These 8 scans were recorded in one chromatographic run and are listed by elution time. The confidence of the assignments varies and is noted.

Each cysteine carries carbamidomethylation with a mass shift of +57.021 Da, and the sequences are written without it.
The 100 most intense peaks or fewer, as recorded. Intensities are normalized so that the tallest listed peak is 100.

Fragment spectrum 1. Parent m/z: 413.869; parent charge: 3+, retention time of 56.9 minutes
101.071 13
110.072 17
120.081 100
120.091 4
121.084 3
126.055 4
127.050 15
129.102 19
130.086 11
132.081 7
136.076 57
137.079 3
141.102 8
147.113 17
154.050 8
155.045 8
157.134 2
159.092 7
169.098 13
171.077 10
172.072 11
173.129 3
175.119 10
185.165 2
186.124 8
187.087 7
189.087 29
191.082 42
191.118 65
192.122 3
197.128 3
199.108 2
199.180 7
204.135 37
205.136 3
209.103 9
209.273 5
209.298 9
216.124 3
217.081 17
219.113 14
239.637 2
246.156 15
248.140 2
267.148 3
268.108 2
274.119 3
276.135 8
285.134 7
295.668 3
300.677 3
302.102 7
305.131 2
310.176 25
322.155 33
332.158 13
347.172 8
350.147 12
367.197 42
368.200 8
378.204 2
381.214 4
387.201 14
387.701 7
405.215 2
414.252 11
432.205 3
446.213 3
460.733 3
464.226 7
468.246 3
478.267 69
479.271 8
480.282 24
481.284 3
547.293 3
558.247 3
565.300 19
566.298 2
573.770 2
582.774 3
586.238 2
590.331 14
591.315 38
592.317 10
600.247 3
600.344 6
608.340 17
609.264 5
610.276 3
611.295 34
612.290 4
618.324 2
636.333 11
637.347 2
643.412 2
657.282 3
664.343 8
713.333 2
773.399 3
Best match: GNFFHAPTYGK as its M+1 isotope (prob. 99%)
Protein match: Guanine deaminase (BSQ49_09050, A0A3Q8CA90) | Location: 9-19 | Organism: Liquorilactobacillus hordei
Fragment ions:
147.113,y1
204.135,y2
367.197,y3
468.246,y4
565.300,y5
636.333,y6
773.399,y7
387.201,y7++
460.733,y8++
172.072,b2
129.102,y1-H2O
130.086,y1-NH3
186.124,y2-H2O
547.293,y5-H2O
618.324,y6-H2O
582.774,y10-NH3++
155.045,b2-NH3
586.238,b5-NH3
657.282,b6-NH3
432.205,internal FFH
110.072,immonium H
120.081,immonium F
136.076,immonium Y
121.084,immonium F M+1
137.079,immonium Y M+1
205.136,y2 M+1
368.200,y3 M+1
387.701,y7++ M+1
566.298,y5 M+1

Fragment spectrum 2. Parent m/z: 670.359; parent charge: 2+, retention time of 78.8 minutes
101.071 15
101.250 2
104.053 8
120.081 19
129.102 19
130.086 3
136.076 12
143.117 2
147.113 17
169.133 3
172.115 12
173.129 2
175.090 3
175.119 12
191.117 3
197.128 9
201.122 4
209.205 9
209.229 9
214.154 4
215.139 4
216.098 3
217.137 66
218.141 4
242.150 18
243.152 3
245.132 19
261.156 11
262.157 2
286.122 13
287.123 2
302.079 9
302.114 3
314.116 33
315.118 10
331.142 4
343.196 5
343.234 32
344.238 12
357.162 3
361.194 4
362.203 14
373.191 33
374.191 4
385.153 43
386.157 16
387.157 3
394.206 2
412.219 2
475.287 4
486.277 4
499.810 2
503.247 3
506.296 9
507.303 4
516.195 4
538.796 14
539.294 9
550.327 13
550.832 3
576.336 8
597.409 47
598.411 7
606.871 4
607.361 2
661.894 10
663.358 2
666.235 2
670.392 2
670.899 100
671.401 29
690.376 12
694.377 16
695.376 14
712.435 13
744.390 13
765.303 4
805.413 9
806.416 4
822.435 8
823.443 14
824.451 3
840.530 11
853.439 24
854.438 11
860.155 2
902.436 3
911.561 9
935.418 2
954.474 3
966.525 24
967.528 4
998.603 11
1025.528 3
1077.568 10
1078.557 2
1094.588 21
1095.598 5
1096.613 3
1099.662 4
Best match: MIQLYNTLTNK as its M+1 isotope (prob. 99%)
Protein match: Cysteine--tRNA ligase (cysS, A0A3S6QMX7) | Location: 1-11 | Organism: Liquorilactobacillus hordei
Fragment ions:
147.113,y1
261.156,y2
362.203,y3
475.287,y4
576.336,y5
690.376,y6
853.439,y7
966.525,y8
1094.588,y9
245.132,b2
373.191,b3
486.277,b4
1078.557,b9
129.102,y1-H2O
130.086,y1-NH3
538.796,y9-H2O++
217.137,a2
101.071,immonium Q
104.053,immonium M
136.076,immonium Y
218.141,a2 M+1
262.157,y2 M+1
374.191,b3 M+1
539.294,y9-H2O++ M+1
854.438,y7 M+1
967.528,y8 M+1
1095.598,y9 M+1

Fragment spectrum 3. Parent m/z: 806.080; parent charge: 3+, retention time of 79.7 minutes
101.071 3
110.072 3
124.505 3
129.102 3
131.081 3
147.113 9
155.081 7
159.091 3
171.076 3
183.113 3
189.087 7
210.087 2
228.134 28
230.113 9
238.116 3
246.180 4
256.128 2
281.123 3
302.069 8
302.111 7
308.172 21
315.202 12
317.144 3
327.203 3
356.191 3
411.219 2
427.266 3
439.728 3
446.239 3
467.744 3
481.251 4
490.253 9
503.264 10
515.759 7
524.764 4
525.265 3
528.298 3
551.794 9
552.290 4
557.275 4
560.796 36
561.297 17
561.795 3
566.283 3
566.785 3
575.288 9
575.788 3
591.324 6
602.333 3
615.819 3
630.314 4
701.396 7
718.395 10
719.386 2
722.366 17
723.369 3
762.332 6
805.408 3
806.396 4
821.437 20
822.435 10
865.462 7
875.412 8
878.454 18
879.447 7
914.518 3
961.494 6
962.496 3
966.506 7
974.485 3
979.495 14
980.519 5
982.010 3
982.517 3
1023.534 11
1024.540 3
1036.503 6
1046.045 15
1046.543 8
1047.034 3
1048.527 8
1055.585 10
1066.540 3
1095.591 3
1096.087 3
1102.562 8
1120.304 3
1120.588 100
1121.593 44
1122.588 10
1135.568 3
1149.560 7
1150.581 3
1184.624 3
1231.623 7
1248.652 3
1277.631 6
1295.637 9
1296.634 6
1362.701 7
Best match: AVHPSVMVGTSTQPGTFTEEIVK as its M+1 isotope (prob. 99%)
Protein match: Malolactic enzyme (BSQ49_00010, A0A3S6QLT8) | Location: 366-388 | Organism: Liquorilactobacillus hordei
Fragment ions:
147.113,y1
246.180,y2
718.395,y6
865.462,y7
966.506,y8
1023.534,y9
1120.588,y10
560.796,y10++
1248.652,y11
308.172,b3
591.324,b6
722.366,b7
821.437,b8
411.219,b8++
878.454,b9
439.728,b9++
979.495,b10
490.253,b10++
1066.540,b11
1295.637,b13
129.102,y1-H2O
503.264,y9-H2O++
1102.562,y10-H2O
551.794,y10-H2O++
1231.623,y11-NH3
615.819,y11-H2O++
961.494,b10-H2O
481.251,b10-H2O++
1048.527,b11-H2O
524.764,b11-H2O++
1149.560,b12-H2O
575.288,b12-H2O++
1277.631,b13-H2O
155.081,internal PG
171.076,internal TS-H2O
189.087,internal TS
230.113,internal TQ
238.116,internal PGT-H2O
256.128,internal PGT
317.144,internal STQ
101.071,immonium Q
110.072,immonium H
525.265,b11-H2O++ M+1
561.297,y10++ M+1
561.795,y10++ M+2
575.788,b12-H2O++ M+1
723.369,b7 M+1
822.435,b8 M+1
962.496,b10-H2O M+1
1024.540,y9 M+1
1121.593,y10 M+1
1122.588,y10 M+2
1296.634,b13 M+1

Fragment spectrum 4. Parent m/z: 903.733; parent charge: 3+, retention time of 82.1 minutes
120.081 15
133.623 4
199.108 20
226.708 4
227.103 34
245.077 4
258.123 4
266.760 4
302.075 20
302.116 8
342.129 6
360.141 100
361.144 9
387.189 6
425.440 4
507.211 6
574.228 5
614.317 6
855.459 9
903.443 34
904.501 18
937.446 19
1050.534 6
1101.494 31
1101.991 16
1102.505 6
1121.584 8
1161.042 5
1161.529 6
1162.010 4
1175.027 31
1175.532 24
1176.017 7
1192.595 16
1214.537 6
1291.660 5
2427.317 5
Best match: LIDRLEDEDDVSEVYHSGEFPED as its M+1 isotope (prob. 60%)
Fragment ions:
360.141,y3
507.211,y4
855.459,b7
1101.494,b19++
1175.027,b20++
245.077,y2-H2O
342.129,y3-H2O
199.108,internal PE-CO
227.103,internal PE
120.081,immonium F
361.144,y3 M+1
1101.991,b19++ M+1
1175.532,b20++ M+1

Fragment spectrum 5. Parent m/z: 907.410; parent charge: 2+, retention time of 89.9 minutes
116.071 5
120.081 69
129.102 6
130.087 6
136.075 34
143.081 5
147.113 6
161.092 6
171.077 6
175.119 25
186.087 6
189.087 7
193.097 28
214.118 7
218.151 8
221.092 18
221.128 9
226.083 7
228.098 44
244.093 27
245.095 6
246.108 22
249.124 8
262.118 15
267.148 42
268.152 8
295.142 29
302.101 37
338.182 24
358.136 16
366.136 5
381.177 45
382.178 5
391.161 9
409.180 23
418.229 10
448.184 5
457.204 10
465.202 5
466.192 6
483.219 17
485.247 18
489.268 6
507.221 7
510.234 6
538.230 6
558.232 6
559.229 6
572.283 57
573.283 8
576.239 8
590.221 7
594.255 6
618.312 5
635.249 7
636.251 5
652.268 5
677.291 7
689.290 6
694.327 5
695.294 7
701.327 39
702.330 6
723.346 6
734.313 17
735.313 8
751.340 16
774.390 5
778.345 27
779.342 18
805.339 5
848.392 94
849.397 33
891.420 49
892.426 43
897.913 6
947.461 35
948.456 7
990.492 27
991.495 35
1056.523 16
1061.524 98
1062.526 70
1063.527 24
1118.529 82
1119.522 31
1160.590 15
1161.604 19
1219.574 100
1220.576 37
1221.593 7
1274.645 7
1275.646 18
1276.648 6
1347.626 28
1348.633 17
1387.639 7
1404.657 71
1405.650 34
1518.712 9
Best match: STGYGQTGNVFESFYR as its M+1 isotope (prob. 99%)
Protein match: Peptide ABC transporter substrate-binding protein (BSQ49_02080, A0A3S6QMC4) | Location: 50-65 | Organism: Liquorilactobacillus hordei
Fragment ions:
175.119,y1
338.182,y2
485.247,y3
572.283,y4
701.327,y5
848.392,y6
947.461,y7
1118.529,y9
1219.574,y10
1347.626,y11
1404.657,y12
189.087,b2
246.108,b3
466.192,b5
594.255,b6
695.294,b7
1387.639,y12-NH3
694.327,y12-NH3++
171.077,b2-H2O
228.098,b3-H2O
391.161,b4-H2O
448.184,b5-H2O
576.239,b6-H2O
677.291,b7-H2O
734.313,b8-H2O
161.092,a2
897.913,p-H2O++
186.087,internal GQ
193.097,internal GY-CO
214.118,internal NV
221.092,internal GY
120.081,immonium F
136.075,immonium Y
573.283,y4 M+1
702.330,y5 M+1
735.313,b8-H2O M+1
849.397,y6 M+1
948.456,y7 M+1
1220.576,y10 M+1
1348.633,y11 M+1
1405.650,y12 M+1

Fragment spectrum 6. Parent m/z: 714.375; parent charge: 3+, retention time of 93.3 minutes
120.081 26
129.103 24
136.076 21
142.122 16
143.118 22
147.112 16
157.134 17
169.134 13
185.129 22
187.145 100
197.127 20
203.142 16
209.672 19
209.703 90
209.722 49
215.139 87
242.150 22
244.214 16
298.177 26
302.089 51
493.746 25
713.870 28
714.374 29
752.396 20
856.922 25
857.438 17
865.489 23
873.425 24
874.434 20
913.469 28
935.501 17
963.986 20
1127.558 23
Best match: ITTLNDN[+0.9840]KLDFIYNQTVK (prob. 45%); ITTLN[+0.9840]DNKLDFIYNQTVK (prob. 45%)
These differ only in where the modification sits.
Protein match: Leucine--tRNA ligase (leuS, A0A3Q8C9T9) | Location: 645-662 | Organism: Liquorilactobacillus hordei
Fragment ions (top candidate):
147.112,y1
752.396,y6
865.489,y7
1127.558,y9
856.922,y14++
913.469,y15++
963.986,y16++
215.139,b2
129.103,y1-H2O
197.127,b2-H2O
298.177,b3-H2O
187.145,a2
714.374,p+++
120.081,immonium F
136.076,immonium Y

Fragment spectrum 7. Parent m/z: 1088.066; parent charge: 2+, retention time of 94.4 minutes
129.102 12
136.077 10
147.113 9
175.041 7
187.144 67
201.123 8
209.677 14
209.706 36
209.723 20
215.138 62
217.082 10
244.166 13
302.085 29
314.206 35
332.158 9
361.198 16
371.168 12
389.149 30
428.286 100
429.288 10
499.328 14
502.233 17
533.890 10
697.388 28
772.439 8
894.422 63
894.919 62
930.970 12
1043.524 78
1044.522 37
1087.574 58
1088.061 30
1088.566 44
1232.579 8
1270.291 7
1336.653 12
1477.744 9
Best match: CDLLILEQAGHNLPIDQPK as its M+1 isotope (prob. 90%)
Protein match: Alpha/beta hydrolase (BSQ49_05530, A0A3Q8CXH4) | Location: 238-256 | Organism: Liquorilactobacillus hordei
Fragment ions:
147.113,y1
244.166,y2
697.388,y6
389.149,b3
502.233,b4
1477.744,b13
129.102,y1-H2O
1087.574,p++

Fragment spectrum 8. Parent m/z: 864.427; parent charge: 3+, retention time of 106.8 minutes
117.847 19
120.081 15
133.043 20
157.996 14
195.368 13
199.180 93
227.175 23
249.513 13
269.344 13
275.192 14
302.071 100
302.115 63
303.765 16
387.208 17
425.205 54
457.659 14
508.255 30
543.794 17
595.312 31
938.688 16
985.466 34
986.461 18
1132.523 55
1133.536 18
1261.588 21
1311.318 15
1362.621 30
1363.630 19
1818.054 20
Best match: LLCASNKNNVLTEFFNEGIYDK as its M+2 isotope (prob. 90%)
Protein match: Threonine synthase (BSQ49_00340, A0A3S6QLX5) | Location: 289-310 | Organism: Liquorilactobacillus hordei
Fragment ions:
425.205,y3
595.312,y5
985.466,y8
1132.523,y9
1261.588,y10
1362.621,y11
227.175,b2
387.208,b3
508.255,b9++
199.180,a2
120.081,immonium F
133.043,immonium C(cam)
986.461,y8 M+1
1133.536,y9 M+1
1363.630,y11 M+1

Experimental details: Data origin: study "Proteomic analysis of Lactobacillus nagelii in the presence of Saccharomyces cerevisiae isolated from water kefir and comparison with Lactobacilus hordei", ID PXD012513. Sample details: organism: Liquorilactobacillus hordei; strain: TMW 1.1822; material: whole culture cells; treatment: none (single culture); time: 10 hour; medium: water kefir medium. The peptides come from proteins digested with trypsin. Fragment spectra were generated by HCD and measured on Q Exactive HF.